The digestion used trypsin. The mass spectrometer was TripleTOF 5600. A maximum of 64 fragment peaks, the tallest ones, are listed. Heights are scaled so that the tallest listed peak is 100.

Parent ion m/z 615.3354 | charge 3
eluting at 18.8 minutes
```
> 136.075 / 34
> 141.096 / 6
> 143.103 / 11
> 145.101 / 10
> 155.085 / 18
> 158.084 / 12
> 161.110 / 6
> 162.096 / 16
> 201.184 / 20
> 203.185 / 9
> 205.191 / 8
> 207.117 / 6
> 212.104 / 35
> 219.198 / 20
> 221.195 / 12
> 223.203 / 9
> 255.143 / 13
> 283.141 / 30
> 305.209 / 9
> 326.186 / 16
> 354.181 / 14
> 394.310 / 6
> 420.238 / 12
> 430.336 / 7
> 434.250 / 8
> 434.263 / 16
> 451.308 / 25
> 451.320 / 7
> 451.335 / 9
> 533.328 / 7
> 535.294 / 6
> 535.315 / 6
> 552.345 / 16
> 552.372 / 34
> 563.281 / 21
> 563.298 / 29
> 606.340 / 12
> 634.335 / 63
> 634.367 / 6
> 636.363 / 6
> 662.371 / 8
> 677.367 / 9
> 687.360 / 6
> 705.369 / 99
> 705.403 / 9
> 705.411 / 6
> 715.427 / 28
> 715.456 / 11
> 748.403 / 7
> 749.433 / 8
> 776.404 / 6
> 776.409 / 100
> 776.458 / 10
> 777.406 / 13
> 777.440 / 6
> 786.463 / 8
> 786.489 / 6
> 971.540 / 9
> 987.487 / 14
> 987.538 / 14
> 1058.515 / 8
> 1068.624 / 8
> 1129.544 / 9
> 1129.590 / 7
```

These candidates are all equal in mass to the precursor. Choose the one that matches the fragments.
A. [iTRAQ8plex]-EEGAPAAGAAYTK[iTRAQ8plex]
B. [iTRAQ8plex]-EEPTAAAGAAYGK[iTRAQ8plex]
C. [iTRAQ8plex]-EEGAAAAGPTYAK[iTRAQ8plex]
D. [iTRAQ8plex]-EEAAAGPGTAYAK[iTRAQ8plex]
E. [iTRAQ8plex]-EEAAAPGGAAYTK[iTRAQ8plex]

E. Matching b and y ions: 8 for A, 3 for B, 4 for C, 7 for D and 12 for E.

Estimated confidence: 0.99
Assigned peaks:
immonium Y: 136.075
internal-PGG: 212.104
internal-APGG: 283.141
b1: 434.250
y1: 451.320
a2: 535.294
y2: 552.372
b2: 563.298
a3: 606.340
b3: 634.335
b4-H2O: 687.360
b4: 705.369
y3: 715.427
b5: 776.409
b5 isotope: 777.406
y4: 786.463
y7: 971.540
b8: 987.487
b10: 1129.590